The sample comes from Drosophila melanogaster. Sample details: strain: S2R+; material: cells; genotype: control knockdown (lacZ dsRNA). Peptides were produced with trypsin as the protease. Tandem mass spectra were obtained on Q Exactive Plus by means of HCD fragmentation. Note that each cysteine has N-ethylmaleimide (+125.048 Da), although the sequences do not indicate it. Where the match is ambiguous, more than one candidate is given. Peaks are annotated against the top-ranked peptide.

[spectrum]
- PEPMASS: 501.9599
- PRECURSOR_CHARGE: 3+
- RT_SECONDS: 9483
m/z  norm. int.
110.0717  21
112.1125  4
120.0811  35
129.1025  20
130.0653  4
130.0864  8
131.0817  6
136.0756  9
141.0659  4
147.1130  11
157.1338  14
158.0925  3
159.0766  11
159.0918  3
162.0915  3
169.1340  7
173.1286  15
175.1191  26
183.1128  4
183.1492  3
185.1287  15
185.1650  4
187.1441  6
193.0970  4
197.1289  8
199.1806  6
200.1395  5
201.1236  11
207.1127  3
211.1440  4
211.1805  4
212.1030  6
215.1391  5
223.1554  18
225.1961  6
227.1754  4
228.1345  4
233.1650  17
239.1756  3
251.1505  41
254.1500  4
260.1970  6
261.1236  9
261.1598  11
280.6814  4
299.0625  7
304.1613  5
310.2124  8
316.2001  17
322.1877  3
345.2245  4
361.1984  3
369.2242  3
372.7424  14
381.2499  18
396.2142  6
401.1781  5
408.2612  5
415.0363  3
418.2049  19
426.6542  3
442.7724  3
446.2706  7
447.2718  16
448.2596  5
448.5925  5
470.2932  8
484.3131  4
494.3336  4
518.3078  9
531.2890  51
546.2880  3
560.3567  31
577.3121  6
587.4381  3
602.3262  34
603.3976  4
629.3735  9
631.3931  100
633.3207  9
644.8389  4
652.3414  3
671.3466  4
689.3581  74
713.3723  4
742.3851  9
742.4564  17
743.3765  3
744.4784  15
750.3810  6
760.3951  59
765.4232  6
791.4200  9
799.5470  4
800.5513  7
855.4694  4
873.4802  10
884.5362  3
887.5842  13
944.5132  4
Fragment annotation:
175.1191	y1
304.1613	y2
418.2049	y3
531.2890	y4
602.3262	y5
689.3581	y6
760.3951	y7
873.4802	y8
944.5132	y9
251.1505	b2
447.2718	b4
560.3567	b5
280.6814	b5++
631.3931	b6
316.2001	b6++
744.4784	b7
372.7424	b7++
408.2612	b8++
158.0925	y1-NH3
401.1781	y3-NH3
671.3466	y6-H2O
742.3851	y7-H2O
855.4694	y8-H2O
884.5362	b9-H2O
442.7724	b9-H2O++
223.1554	a2
603.3976	a6
131.0817	int(AS-CO)
141.0659	int(AS-H2O)
157.1338	int(LA-CO)
159.0766	int(AS)
169.1340	int(PV-CO)
183.1492	int(IP-CO)
185.1287	int(LA)
197.1289	int(PV)
200.1395	int(IN-CO)
211.1440	int(IP)
228.1345	int(IN)
310.2124	int(IPV)
381.2499	int(PVLA)
494.3336	int(PVLAI)
110.0717	immonium H
First choice: HIPVLAIASAINER
Assignment confidence: confident
Modified residues: none
Chemical formula: C67H114N20O19
Calculated monoisotopic mass: 1502.8569 Da
Source protein: Dual E2 ubiquitin-conjugating enzyme/E3 ubiquitin-protein ligase BIRC6 (Bruce, A0A0B4KG50)
Taxon: Drosophila melanogaster